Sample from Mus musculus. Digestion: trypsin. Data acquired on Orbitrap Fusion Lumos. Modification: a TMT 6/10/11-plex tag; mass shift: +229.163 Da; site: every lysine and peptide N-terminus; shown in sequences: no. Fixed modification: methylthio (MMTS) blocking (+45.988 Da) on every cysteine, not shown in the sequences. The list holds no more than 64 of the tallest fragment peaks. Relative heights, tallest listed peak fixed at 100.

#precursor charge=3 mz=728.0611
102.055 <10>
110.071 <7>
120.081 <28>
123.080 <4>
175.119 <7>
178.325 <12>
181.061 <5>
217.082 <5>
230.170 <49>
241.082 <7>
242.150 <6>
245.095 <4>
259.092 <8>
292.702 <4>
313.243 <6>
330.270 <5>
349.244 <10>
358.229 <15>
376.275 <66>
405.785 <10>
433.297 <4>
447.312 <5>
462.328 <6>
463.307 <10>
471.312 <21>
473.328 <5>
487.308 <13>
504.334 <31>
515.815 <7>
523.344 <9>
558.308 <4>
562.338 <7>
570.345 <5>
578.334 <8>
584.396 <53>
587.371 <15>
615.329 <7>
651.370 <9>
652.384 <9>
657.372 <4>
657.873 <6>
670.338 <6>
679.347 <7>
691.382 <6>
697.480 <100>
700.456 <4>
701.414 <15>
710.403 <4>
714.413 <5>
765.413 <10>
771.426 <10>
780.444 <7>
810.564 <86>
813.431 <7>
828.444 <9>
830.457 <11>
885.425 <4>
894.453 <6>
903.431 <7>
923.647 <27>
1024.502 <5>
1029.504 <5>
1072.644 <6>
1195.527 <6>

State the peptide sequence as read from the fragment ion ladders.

Given a precursor m/z of 728.0611 and a charge of 3+, the neutral mass equals 2181.161 Da.

The y series is read from the C-terminus and starts from water plus a proton (19.018):
y1 376.275: +357.257 = K(+229.16)
y2 504.334: +128.059 = Q
y3 651.370: +147.036 = M(+15.99)
y4 765.413: +114.043 = N
y5 894.453: +129.040 = E
From: last y ion; to: whole peptide (MH+); difference: 1287.72 = a gap (residues unknown)

b series from the N-terminal end, starting value H+ (1.007):
b1 358.229: +357.222 = Q with the terminal +229.16
b2 471.312: +113.083 = L/I
b3 584.396: +113.084 = L/I
b4 697.480: +113.084 = L/I
b5 810.564: +113.084 = L/I
b6 923.647: +113.083 = L/I
b7 1072.644: +148.997 = C(+45.99)

b 1072.644 plus y 894.453 differs from the neutral mass plus two protons by 216.08 = tentatively D + T, or E + S, order unknown

Sequence with mass gaps: QLLLLLC(216.08 Da)ENM(ox)QK. Leu and Ile weigh the same, so both are written L.

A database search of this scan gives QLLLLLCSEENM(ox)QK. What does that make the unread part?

216.08: SE, 216.075 by calculation
Peptide mass: 2181.161 Da (calculated).

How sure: near certain
Assignments:
mz,ion
102.055,E immonium
217.082,int. SE
230.170,cleaved tag
241.082,int. EE-H2O
259.092,int. EE
358.229,b1
376.275,y1
471.312,b2
487.308,y2-NH3
504.334,y2
584.396,b3
587.371,y3-CH4SO
651.370,y3
697.480,b4
701.414,y4-CH4SO
765.413,y4
810.564,b5
830.457,y5-CH4SO
894.453,y5
923.647,b6
1072.644,b7
1195.527,y8-CH4SO